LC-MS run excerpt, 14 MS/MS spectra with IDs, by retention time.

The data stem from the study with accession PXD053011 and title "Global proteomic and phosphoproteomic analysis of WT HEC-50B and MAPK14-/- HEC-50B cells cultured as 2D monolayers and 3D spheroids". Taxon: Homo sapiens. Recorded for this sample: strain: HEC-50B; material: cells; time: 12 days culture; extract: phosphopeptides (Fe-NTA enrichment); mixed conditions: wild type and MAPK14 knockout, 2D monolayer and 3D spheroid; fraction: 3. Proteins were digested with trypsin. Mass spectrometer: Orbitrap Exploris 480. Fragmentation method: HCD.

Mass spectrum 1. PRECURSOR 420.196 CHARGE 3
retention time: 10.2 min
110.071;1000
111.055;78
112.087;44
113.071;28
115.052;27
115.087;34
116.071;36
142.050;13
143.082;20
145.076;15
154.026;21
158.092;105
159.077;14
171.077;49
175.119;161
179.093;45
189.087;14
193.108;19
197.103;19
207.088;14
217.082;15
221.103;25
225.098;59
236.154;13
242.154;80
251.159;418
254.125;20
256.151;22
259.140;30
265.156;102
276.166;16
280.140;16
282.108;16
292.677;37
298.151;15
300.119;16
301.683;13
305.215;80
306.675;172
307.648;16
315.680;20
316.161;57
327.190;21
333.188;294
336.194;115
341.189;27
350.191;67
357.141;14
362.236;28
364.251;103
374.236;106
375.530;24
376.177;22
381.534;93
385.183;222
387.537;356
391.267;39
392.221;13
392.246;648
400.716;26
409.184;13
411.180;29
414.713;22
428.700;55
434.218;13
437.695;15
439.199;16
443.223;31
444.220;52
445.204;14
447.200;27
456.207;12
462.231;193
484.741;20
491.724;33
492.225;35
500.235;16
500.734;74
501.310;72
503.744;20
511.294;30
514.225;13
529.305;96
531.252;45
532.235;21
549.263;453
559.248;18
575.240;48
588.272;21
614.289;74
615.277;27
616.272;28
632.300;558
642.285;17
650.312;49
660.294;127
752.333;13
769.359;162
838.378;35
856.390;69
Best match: [+304.2071]-SHT[+79.9663]SEGTR (98%)
Molecular formula: C41[13C]7H81N14[15N]2O21P; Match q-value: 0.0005; Taxon: Homo sapiens
What each peak is: 110.071 H immonium, 392.246 b1, 632.300 y6-H3PO4, 549.263 y5, 387.537 p-H3PO4³⁺, 333.188 y3, 385.183 y7-H3PO4²⁺, 462.231 y4, 306.675 b3-H3PO4²⁺, 769.359 y7-H3PO4, 175.119 y1, 158.092 y1-NH3, 364.251 a1, 265.156 b2²⁺, 529.305 b2, 305.215 whole tag, 501.310 a2, 350.191 b4-H3PO4²⁺, 316.161 y3-NH3, 444.220 y4-H2O, 531.252 y5-H2O, 112.087 R-NH3 immonium, 443.223 b6-H3PO4²⁺, 511.294 b2-H2O, 259.140 y2-NH3, 256.151 b2-H2O²⁺, 414.713 b5-H3PO4²⁺, 532.235 y5-NH3, 276.166 y2, 217.082 internal-SE, 189.087 internal-SE-CO, 159.077 internal-GT, 445.204 y4-NH3

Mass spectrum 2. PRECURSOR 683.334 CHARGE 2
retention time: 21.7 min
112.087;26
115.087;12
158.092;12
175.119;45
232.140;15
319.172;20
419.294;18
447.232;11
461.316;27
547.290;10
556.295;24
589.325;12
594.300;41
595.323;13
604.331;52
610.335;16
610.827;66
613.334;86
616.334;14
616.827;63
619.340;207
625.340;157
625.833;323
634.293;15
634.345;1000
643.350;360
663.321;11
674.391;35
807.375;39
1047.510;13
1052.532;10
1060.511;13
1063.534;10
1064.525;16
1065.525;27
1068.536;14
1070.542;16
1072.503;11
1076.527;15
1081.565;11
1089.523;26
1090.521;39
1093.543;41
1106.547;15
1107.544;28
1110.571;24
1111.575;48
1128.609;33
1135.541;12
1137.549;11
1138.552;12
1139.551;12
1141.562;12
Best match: [+304.2071]-RGSS[+79.9663]FQSGR (90%); else [+304.2071]-RGS[+79.9663]SFQSGR (5%)
The doubt is over which residue is modified.
Molecular formula: C47[13C]7H90N17[15N]2O20P; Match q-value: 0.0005; Taxon: Homo sapiens
What each peak is (top candidate): 634.345 p-H3PO4²⁺, 175.119 y1, 594.300 y5, 807.375 y8-H3PO4, 674.391 b4-H3PO4, 461.316 b1, 112.087 R-NH3 immonium, 319.172 y3, 232.140 y2, 158.092 y1-NH3, 447.232 y4, 663.321 y6-H3PO4, 547.290 b8-H3PO4²⁺

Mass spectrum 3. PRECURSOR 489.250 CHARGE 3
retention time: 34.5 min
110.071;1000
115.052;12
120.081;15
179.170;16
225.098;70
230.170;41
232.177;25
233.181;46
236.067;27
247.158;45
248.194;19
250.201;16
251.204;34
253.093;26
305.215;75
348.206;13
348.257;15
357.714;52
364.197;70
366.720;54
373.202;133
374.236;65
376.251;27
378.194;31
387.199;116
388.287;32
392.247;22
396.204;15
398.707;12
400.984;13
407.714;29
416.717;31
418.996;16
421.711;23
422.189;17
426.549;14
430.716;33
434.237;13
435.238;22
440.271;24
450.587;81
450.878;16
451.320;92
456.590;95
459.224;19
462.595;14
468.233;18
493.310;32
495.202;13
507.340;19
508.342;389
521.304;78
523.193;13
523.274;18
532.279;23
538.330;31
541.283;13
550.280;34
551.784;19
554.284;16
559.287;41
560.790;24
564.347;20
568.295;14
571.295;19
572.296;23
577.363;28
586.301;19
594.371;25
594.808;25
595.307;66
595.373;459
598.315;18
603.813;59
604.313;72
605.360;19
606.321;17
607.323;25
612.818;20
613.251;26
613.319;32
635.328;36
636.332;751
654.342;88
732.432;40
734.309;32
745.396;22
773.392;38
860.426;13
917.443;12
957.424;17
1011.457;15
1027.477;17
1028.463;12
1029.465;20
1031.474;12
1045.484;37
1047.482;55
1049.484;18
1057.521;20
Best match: [+304.2071]-S[+79.9663]FDHSGK[+304.2071] (99%)
Molecular formula: C49[13C]14H99N12[15N]4O21P; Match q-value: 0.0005
What each peak is: 110.071 H immonium, 636.332 b3-H3PO4, 595.373 y3, 508.342 y2, 387.199 b4-H3PO4²⁺, 456.590 p-H3PO4³⁺, 451.320 y1, 521.304 b2-H3PO4, 305.215 whole tag, 225.098 internal-HS, 366.720 y4²⁺, 357.714 y4-H2O²⁺, 732.432 y4, 773.392 b4-H3PO4, 430.716 b5-H3PO4²⁺, 734.309 b3, 577.363 y3-H2O, 253.093 internal-DH, 459.224 b6-H3PO4²⁺, 120.081 F immonium, 860.426 b5-H3PO4, 917.443 b6-H3PO4

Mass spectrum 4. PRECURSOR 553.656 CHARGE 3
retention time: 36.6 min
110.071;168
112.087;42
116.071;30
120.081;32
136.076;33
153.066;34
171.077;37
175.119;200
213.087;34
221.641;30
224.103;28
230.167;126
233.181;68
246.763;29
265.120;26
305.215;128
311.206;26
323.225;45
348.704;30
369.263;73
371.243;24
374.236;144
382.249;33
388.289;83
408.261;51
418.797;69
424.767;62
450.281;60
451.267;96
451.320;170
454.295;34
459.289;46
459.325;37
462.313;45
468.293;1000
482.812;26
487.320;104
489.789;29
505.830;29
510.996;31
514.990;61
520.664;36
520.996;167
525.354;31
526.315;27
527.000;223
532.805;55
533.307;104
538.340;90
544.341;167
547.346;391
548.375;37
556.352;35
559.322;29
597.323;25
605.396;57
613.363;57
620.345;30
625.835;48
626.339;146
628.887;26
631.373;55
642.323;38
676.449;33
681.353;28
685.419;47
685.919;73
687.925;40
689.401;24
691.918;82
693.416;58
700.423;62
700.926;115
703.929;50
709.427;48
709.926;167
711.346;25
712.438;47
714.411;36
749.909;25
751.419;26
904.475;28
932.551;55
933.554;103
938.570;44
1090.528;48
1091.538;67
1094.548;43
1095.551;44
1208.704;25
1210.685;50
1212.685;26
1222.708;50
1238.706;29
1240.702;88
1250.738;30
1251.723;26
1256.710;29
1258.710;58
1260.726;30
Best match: [+304.2071]-K[+304.2071]VSST[+79.9663]PPVR (95%)
Molecular formula: C58[13C]14H126N15[15N]4O22P; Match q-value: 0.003; Taxon: Homo sapiens
What each peak is: 468.293 y4, 547.346 b5-H3PO4²⁺, 175.119 y1, 520.996 p-H3PO4³⁺, 305.215 whole tag, 451.267 y4-NH3, 369.263 b1²⁺, 418.797 b2²⁺, 450.281 y4-H2O, 462.313 b3²⁺, 112.087 R-NH3 immonium, 505.830 b4²⁺, 371.243 y3

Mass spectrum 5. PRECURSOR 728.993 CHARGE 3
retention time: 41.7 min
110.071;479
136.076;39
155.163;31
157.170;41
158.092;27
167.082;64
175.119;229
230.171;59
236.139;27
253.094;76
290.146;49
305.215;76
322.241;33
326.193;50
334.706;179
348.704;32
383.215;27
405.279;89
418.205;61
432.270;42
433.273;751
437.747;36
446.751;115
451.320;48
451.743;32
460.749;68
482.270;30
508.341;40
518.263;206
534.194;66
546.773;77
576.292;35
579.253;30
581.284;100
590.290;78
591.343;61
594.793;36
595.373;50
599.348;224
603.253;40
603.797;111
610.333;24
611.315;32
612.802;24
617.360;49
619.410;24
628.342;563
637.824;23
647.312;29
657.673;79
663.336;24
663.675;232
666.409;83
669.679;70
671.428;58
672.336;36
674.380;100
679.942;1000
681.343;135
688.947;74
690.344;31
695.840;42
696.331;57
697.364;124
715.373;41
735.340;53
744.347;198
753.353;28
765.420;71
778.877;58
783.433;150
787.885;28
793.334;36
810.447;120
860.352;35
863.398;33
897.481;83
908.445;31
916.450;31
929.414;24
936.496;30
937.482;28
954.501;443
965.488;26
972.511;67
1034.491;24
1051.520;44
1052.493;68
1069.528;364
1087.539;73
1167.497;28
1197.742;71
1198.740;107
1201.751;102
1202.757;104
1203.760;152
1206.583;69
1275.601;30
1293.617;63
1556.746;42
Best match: [+304.2071]-QPS[+79.9663]PSHDGSLS[+79.9663]PLQDR (98%)
Molecular formula: C79[13C]7H140N24[15N]2O36P2; Taxon: Homo sapiens
What each peak is: 433.273 b1, 628.342 y5, 110.071 H immonium, 954.501 y9-H3PO4, 1069.528 y10-H3PO4, 175.119 y1, 599.348 b3-H3PO4, 518.263 b7-H3PO4²⁺, 783.433 b5-H3PO4, 697.364 y6-H3PO4, 810.447 y7-H3PO4, 603.797 y11-H3PO4²⁺, 405.279 a1, 897.481 y8-H3PO4, 590.290 b9-H3PO4²⁺, 546.773 b8-H3PO4²⁺, 253.094 internal-HD, 305.215 whole tag, 1206.583 y11-H3PO4, 460.749 b6-H3PO4²⁺, 1293.617 y12-H3PO4, 418.205 y3, 696.331 p-H3PO4³⁺, 290.146 y2, 695.840 y13-H3PO4²⁺, 863.398 b5-H2O, 611.315 y5-NH3, 647.312 y12-H3PO4²⁺, 1167.497 y10, 158.092 y1-NH3, 610.333 y5-H2O

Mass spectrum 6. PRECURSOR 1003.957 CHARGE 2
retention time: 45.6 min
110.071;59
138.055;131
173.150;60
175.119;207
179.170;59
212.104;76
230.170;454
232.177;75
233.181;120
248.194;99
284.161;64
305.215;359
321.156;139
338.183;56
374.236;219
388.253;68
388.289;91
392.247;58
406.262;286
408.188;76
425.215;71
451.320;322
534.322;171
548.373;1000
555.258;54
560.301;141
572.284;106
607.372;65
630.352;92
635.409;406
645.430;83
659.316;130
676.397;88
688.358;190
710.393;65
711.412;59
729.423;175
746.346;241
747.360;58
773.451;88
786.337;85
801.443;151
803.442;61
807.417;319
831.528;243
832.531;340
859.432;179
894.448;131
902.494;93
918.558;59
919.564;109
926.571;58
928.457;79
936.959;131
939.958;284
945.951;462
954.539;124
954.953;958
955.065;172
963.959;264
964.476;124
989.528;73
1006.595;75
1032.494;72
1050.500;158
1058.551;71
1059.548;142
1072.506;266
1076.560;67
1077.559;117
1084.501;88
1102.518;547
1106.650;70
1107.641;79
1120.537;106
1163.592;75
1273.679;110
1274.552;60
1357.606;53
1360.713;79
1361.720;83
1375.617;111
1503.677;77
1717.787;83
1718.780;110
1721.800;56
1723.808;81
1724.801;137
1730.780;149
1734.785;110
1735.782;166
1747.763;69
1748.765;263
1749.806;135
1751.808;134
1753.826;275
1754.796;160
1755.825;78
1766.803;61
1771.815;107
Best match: [+304.2071]-TQTGDSSS[+79.9663]ISSFSYR (90%); else [+304.2071]-TQTGDSS[+79.9663]SISSFSYR (5%)
The doubt is over which residue is modified.
Molecular formula: C75[13C]7H129N20[15N]2O34P; Taxon: Homo sapiens
What each peak is (top candidate): 1102.518 y10-H3PO4, 305.215 whole tag, 807.417 b5, 406.262 b1, 746.346 y6, 175.119 y1, 859.432 y7, 534.322 b2, 1050.500 b8-H3PO4, 321.156 y2-NH3, 894.448 b6, 659.316 y5, 1375.617 y13-H3PO4, 572.284 y4, 928.457 y8-H3PO4, 1503.677 y14-H3PO4, 408.188 y3-NH3, 1163.592 b9-H3PO4, 425.215 y3, 607.372 a3, 338.183 y2, 555.258 y4-NH3

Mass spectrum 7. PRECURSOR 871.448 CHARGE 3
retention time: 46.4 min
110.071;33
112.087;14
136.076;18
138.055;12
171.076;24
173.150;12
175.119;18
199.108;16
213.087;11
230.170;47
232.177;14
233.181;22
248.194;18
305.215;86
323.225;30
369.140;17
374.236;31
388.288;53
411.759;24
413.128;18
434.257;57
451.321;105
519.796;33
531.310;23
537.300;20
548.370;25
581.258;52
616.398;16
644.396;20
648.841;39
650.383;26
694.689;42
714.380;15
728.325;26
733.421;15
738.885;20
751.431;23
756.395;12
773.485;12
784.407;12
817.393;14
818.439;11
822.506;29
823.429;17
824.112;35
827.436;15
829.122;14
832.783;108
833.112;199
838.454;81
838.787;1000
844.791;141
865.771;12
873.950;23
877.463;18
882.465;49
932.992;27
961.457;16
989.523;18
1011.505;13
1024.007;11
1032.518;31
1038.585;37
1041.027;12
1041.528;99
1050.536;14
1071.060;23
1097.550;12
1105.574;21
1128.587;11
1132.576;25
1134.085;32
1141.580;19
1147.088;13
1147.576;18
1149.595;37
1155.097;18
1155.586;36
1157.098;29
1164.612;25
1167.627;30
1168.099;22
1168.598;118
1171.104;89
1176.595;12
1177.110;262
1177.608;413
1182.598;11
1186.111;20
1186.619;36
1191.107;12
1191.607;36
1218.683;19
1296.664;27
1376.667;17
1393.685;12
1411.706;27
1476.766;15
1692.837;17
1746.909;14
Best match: [+304.2071]-S[+79.9663]YLTPVRDEESESQRK[+304.2071] (99%)
Molecular formula: C96[13C]14H181N26[15N]4O40P; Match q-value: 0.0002; Taxon: Homo sapiens
What each peak is: 838.787 p-H3PO4³⁺, 451.321 y1, 305.215 whole tag, 882.465 y12²⁺, 648.841 y8²⁺, 1038.585 y6, 519.796 y6²⁺, 1032.518 b15-H3PO4²⁺, 1167.627 y7, 822.506 y4, 1411.706 y9, 1296.664 y8, 932.992 y13²⁺, 650.383 b3-H3PO4, 411.759 y4²⁺, 873.950 y12-NH3²⁺, 751.431 b4-H3PO4, 1071.060 y15²⁺, 738.885 b10-H3PO4²⁺, 537.300 b2-H3PO4, 1218.683 b8-H3PO4, 989.523 y14²⁺, 136.076 Y immonium, 1692.837 b12-H3PO4, 714.380 y15³⁺, 1476.766 b10-H3PO4, 112.087 R-NH3 immonium, 1746.909 y12-NH3, 1393.685 y9-H2O, 784.407 y10²⁺, 865.771 p-NH3³⁺

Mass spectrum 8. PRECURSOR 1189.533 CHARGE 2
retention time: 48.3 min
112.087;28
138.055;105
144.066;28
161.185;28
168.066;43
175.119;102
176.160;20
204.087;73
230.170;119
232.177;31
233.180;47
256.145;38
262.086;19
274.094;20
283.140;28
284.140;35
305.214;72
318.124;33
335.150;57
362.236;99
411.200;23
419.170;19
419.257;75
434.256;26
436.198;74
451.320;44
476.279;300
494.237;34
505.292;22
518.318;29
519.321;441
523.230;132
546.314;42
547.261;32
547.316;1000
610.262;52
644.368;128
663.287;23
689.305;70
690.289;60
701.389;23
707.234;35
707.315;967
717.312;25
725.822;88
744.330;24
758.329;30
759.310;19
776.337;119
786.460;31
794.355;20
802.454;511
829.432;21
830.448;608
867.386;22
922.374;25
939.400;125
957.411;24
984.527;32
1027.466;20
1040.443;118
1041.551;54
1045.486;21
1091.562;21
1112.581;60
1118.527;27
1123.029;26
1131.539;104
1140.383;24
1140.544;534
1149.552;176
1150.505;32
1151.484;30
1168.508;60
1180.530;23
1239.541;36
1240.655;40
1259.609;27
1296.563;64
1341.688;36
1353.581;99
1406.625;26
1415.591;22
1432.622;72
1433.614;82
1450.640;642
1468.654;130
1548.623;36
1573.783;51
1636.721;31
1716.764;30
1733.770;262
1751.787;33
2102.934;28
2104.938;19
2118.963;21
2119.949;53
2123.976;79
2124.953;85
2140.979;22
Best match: [+304.2071]-GGGAPWPGGAQTYS[+79.9663]PSSTC[+57.0215]R (99%)
Molecular formula: C92[13C]7H150N27[15N]2O35PS; Taxon: Homo sapiens
What each peak is: 547.316 b4, 707.315 y6, 1450.640 y14-H3PO4, 830.448 b6, 1140.544 p-H3PO4²⁺, 802.454 a6, 519.321 a4, 476.279 b3, 1733.770 y16-H3PO4, 523.230 y4, 644.368 b5, 939.400 y8-H3PO4, 776.337 y7-H3PO4, 1040.443 y9-H3PO4, 175.119 y1, 1353.581 y13-H3PO4, 362.236 b1, 725.822 y14-H3PO4²⁺, 419.257 b2, 436.198 y3, 305.214 whole tag, 689.305 y6-H2O, 1296.563 y12-H3PO4, 690.289 y6-NH3, 1112.581 b10, 1168.508 y10-H3PO4, 335.150 y2, 1041.551 b9, 610.262 y5, 1573.783 b14-H3PO4, 256.145 internal-PW-CO, 1239.541 y11-H3PO4, 1548.623 y14, 1341.688 b12, 284.140 internal-PW, 1751.787 b15-NH3, 318.124 y2-NH3, 984.527 b8, 1636.721 y15-H3PO4, 283.140 internal-GGAP, 112.087 R-NH3 immonium, 1180.530 p-H2O²⁺, 411.200 internal-PGGAQ, 867.386 y16-H3PO4²⁺, 262.086 internal-TC[+57.0215], 419.170 y3-NH3

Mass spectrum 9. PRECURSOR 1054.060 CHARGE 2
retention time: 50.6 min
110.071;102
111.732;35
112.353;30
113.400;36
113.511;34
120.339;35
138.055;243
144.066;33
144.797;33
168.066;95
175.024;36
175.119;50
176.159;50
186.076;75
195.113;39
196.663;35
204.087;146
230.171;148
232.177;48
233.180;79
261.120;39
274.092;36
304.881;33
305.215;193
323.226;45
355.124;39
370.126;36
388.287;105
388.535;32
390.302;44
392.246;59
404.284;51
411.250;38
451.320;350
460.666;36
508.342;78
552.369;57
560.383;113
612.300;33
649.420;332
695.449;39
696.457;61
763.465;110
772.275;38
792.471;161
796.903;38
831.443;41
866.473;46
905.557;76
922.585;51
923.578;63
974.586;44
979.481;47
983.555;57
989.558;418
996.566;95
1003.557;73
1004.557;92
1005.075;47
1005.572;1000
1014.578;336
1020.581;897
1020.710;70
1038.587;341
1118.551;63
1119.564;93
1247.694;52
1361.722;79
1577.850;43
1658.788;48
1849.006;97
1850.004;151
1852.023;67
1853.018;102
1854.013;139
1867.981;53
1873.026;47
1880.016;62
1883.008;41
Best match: [+304.2071]-VRYS[+79.9663]LDPENPTK[+304.2071] (99%)
Molecular formula: C78[13C]14H150N19[15N]4O30P; Taxon: Homo sapiens
What each peak is: 1020.581 b6-H3PO4, 989.558 y6, 451.320 y1, 649.420 y3, 305.215 whole tag, 792.471 b4-H3PO4, 560.383 b2, 763.465 y4, 905.557 b5-H3PO4, 1118.551 b6, 552.369 y2, 404.284 b1, 1005.075 p-H3PO4²⁺, 695.449 a3

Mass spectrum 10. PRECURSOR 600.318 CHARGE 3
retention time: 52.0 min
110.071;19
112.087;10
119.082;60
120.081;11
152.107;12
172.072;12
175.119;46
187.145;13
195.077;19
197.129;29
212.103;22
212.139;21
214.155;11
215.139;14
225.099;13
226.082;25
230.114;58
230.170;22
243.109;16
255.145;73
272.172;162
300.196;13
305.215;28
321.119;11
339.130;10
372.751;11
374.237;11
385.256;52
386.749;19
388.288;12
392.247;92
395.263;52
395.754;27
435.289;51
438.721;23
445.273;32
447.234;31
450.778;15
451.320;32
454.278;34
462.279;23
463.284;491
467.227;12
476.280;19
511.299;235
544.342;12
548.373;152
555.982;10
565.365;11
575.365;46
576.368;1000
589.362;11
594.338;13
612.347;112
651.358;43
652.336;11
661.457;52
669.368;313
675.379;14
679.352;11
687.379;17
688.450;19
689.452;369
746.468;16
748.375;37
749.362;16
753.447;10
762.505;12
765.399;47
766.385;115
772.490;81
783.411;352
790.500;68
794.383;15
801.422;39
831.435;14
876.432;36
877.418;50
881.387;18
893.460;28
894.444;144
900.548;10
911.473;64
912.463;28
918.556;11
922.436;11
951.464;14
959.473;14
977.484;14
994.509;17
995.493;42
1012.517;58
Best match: [+304.2071]-SALLTQNGTGS[+79.9663]LPR (98%)
Molecular formula: C67[13C]7H129N20[15N]2O27P; Taxon: Homo sapiens
What each peak is: 576.368 b3, 463.284 b2, 689.452 b4, 783.411 y8-H3PO4, 669.368 y7-H3PO4, 511.299 y5-H3PO4, 272.172 y2, 548.373 a3, 612.347 y6-H3PO4, 392.247 b1, 772.490 b5-H2O, 255.145 y2-NH3, 790.500 b5, 911.473 y9-H3PO4, 230.114 internal-TQ, 1012.517 y10-H3PO4, 385.256 y3, 661.457 a4, 435.289 a2, 175.119 y1, 454.278 y4-H3PO4, 445.273 b2-H2O, 197.129 internal-LT-H2O, 305.215 whole tag, 212.103 internal-TQ-H2O, 881.387 y8, 243.109 internal-QN, 215.139 internal-LT, 187.145 internal-LT-CO, 762.505 a5, 172.072 internal-NG, 918.556 b6, 112.087 R-NH3 immonium, 900.548 b6-H2O

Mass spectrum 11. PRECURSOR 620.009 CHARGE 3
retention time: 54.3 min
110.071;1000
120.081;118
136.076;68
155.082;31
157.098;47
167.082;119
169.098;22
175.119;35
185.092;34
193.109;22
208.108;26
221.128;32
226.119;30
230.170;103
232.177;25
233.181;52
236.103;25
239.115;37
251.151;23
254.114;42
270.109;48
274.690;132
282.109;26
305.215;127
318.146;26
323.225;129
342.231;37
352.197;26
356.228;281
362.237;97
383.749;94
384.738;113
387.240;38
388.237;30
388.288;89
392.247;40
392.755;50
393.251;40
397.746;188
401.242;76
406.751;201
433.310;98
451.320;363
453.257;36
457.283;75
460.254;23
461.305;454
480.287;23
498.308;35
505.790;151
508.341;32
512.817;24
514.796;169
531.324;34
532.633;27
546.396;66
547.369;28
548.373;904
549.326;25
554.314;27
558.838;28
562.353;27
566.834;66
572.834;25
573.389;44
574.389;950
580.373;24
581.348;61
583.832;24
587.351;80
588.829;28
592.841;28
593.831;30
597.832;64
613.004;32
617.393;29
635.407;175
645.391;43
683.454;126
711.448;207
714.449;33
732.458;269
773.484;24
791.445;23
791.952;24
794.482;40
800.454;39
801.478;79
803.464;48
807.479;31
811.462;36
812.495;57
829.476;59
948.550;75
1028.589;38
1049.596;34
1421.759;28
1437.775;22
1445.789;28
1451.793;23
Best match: [+304.2071]-GVLHTFS[+79.9663]PSPK[+304.2071] (99%)
Molecular formula: C70[13C]14H135N16[15N]4O24P; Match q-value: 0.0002; Taxon: Homo sapiens
What each peak is: 110.071 H immonium, 574.389 b3, 548.373 y2, 461.305 b2, 451.320 y1, 356.228 b4²⁺, 732.458 y4, 711.448 b4, 406.751 b5²⁺, 397.746 b5-H2O²⁺, 635.407 y3, 514.796 b7-H3PO4²⁺, 274.690 y2²⁺, 305.215 whole tag, 683.454 a4, 167.082 internal-PS-H2O, 120.081 F immonium, 433.310 a2, 362.237 b1, 587.351 p-H3PO4³⁺, 801.478 y5-H3PO4, 401.242 y5-H3PO4²⁺, 948.550 y6-H3PO4, 546.396 a3, 812.495 b5, 157.098 internal-PS-CO, 794.482 b5-H2O, 1028.589 b7-H3PO4, 239.115 internal-HT, 1049.596 y7-H3PO4, 185.092 internal-PS, 714.449 y4-H2O, 593.831 y8-H3PO4²⁺, 617.393 y3-H2O, 352.197 internal-LHT, 480.287 b6²⁺, 251.151 internal-LH

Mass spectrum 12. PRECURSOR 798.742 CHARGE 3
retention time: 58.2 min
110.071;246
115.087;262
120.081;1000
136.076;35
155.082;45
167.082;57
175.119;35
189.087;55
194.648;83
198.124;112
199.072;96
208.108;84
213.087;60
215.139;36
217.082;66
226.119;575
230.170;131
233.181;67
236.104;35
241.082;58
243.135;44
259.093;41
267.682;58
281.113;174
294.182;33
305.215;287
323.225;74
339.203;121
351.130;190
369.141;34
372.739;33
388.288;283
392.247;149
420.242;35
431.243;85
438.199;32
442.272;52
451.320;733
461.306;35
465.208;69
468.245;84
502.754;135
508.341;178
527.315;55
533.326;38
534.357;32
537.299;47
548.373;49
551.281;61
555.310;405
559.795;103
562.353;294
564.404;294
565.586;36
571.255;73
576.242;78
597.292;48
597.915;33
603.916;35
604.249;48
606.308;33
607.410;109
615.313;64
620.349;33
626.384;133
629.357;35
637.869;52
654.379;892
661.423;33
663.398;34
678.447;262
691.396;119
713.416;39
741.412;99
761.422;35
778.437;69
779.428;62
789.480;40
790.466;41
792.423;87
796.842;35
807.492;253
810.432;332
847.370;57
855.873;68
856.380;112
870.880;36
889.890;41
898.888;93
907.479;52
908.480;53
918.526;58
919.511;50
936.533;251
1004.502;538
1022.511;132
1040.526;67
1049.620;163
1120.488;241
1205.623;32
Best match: [+304.2071]-SYVSS[+79.9663]PDPQLEENLK[+304.2071] (98%)
Molecular formula: C90[13C]14H167N20[15N]4O37P; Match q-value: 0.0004; Taxon: Homo sapiens
What each peak is: 654.379 b3, 451.320 y1, 555.310 b2, 810.432 b5-H3PO4, 564.404 y2, 305.215 whole tag, 678.447 y3, 807.492 y4, 936.533 y5, 1120.488 b7, 1049.620 y6, 392.247 b1, 626.384 a3, 1022.511 b7-H3PO4, 339.203 internal-PQL, 741.412 b4, 468.245 internal-PQLE, 551.281 internal-PDPQL, 918.526 y5-H2O, 527.315 a2, 908.480 b6-H3PO4+i, 637.869 y8²⁺, 907.479 b6-H3PO4, 919.511 y5-NH3, 597.292 internal-PQLEE, 537.299 b2-H2O, 790.466 y4-NH3, 789.480 y4-H2O, 713.416 a4, 136.076 Y immonium, 629.357 y8-NH3²⁺, 661.423 y3-NH3, 438.199 internal-PDPQ

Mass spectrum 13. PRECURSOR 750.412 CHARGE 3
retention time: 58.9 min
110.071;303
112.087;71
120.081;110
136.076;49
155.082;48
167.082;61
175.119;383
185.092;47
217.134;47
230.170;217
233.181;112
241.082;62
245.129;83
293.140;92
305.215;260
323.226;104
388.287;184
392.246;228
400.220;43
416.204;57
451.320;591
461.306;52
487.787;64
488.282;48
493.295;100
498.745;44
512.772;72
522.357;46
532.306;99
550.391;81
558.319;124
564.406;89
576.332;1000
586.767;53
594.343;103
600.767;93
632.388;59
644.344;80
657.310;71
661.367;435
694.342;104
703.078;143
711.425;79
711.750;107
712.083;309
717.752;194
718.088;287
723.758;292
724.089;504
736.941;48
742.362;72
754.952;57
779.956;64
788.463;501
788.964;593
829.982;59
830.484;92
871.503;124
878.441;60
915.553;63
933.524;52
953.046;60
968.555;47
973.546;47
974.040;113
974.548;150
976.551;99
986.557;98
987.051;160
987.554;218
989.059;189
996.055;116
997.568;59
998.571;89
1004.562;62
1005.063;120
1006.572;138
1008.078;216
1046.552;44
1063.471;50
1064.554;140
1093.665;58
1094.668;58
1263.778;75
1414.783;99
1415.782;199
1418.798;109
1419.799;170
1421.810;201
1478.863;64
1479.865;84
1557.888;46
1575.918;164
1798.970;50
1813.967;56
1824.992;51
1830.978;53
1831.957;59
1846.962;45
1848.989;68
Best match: [+304.2071]-STT[+79.9663]PGGTGIK[+304.2071]PFLER (99%)
Molecular formula: C85[13C]14H164N21[15N]4O31P; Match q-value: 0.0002; Taxon: Homo sapiens
What each peak is: 576.332 b3-H3PO4, 788.964 y12²⁺+i, 788.463 y12²⁺, 661.367 y5, 175.119 y1, 718.088 p-H3PO4³⁺+i, 305.215 whole tag, 392.246 b1, 717.752 p-H3PO4³⁺, 1575.918 y12, 120.081 F immonium, 493.295 b2, 830.484 y13-H3PO4²⁺+i, 1479.865 y11+i, 644.344 y5-NH3, 711.425 y10²⁺, 1263.778 y8, 112.087 R-NH3 immonium, 779.956 y12-NH3²⁺, 1478.863 y11, 829.982 y13-H3PO4²⁺, 632.388 y8²⁺, 1094.668 y6+i, 1093.665 y6, 400.220 y3-NH3

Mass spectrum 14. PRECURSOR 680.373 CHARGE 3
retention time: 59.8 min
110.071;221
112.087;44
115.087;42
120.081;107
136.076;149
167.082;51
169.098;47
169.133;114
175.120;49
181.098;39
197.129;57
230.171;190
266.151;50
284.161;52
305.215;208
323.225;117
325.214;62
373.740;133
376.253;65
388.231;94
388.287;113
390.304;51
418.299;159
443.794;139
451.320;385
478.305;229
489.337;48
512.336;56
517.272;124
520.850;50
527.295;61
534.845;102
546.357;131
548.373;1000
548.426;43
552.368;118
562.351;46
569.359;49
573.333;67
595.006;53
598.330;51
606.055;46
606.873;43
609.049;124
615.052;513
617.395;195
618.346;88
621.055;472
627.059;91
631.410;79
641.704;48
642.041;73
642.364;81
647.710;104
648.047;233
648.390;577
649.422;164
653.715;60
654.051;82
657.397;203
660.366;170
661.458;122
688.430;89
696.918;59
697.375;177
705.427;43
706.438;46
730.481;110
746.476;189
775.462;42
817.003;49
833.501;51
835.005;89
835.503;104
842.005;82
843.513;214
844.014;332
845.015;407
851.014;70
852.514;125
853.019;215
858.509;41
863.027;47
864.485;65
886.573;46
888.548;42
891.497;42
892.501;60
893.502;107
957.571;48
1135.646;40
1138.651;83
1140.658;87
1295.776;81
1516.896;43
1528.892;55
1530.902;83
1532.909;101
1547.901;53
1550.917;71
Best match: [+304.2071]-LQALRS[+79.9663]LS[+79.9663]GTPK[+304.2071] (95%)
Molecular formula: C71[13C]14H151N19[15N]4O29P2; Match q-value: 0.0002; Taxon: Homo sapiens
What each peak is: 548.373 y2, 451.320 y1, 648.047 p-H3PO4³⁺+i, 478.305 b6-H3PO4²⁺, 305.215 whole tag, 617.395 b3, 697.375 b10-H3PO4²⁺, 649.422 y3, 418.299 b1, 443.794 b5²⁺, 546.357 b2, 730.481 b4, 647.710 p-H3PO4³⁺, 534.845 b7-H3PO4²⁺, 688.430 y4-H2O, 618.346 b8-H3PO4²⁺, 631.410 y3-H2O, 325.214 y3²⁺, 527.295 b6²⁺, 390.304 a1, 886.573 b5, 706.438 y4, 112.087 R-NH3 immonium, 888.548 y6-H3PO4, 775.462 y5-H3PO4